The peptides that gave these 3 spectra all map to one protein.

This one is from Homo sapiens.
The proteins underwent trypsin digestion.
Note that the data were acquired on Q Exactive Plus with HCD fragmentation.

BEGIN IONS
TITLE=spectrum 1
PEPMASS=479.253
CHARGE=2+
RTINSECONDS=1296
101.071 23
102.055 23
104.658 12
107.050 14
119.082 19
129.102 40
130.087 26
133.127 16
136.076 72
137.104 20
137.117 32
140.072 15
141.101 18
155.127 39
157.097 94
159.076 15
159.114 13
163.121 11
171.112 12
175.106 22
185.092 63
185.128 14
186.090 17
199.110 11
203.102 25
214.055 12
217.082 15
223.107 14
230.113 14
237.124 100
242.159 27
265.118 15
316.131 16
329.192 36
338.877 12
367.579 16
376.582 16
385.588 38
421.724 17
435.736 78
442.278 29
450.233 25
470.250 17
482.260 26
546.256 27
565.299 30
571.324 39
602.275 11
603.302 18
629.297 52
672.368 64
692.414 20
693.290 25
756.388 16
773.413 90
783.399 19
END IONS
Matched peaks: 102.055 = immonium E; 137.117 = y1-H2O; 155.127 = y1; 157.097 = a2; 185.092 = b2; 242.159 = y2; 329.192 = y3; 435.736 = y8++; 442.278 = y4; 470.250 = prec-H2O++; 571.324 = y5; 672.368 = y6; 756.388 = y7-NH3; 773.413 = y7
Match: SPTTELSSK(+8) (confident)

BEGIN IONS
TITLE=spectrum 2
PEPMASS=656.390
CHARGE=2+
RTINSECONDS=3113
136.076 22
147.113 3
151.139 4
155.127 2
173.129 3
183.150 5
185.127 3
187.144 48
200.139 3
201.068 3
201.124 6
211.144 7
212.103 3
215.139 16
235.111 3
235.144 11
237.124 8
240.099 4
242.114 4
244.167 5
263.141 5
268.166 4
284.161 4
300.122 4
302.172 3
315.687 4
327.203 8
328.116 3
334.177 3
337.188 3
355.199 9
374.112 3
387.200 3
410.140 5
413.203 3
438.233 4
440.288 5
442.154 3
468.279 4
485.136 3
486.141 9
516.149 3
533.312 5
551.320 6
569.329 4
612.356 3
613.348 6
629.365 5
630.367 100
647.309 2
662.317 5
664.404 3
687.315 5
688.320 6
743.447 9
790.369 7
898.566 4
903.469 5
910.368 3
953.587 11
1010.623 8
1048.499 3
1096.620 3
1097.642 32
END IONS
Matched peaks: 173.129 = internal IS-CO; 183.150 = internal PL-CO; 187.144 = a2; 201.124 = internal IS; 211.144 = internal PL; 215.139 = b2; 242.114 = internal SGP; 268.166 = internal GPL; 284.161 = b3-H2O; 302.172 = b3; 315.687 = y6++; 355.199 = internal ISGP; 438.233 = b5-H2O; 533.312 = y5; 551.320 = b6-H2O; 569.329 = b6; 612.356 = y6-H2O; 630.367 = y6; 664.404 = b7-H2O; 743.447 = y7; 953.587 = y9; 1097.642 = y11
Match: TISGPLIPPASPR(+6) (confident)

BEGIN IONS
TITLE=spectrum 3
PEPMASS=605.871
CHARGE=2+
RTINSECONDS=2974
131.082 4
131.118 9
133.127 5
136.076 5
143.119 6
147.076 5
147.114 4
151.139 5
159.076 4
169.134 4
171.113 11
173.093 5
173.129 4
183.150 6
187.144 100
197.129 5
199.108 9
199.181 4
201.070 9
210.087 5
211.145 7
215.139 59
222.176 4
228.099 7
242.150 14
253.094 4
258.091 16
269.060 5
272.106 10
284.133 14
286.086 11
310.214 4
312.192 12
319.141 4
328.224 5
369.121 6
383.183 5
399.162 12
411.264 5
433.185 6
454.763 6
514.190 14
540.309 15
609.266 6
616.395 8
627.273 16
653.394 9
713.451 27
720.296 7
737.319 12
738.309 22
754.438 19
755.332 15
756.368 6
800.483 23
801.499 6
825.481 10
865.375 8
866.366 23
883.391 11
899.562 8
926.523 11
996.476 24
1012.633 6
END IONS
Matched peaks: 133.127 = y1-H2O; 151.139 = y1; 171.113 = a2; 199.108 = b2; 312.192 = b3; 411.264 = b4; 616.395 = y6; 713.451 = y7; 800.483 = y8; 899.562 = y9; 1012.633 = y10
Match: TPLVSPPGPLTK(+4) (confident)

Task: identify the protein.
WAS/WASL-interacting protein family member 3 (WIPF3, A6NGB9).

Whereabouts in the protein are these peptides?
TISGPLIPPASPR (139-151), TPLVSPPGPLTK (198-209), SPTTELSSK (383-391).

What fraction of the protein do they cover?
34 of 483 amino acid residues (7%).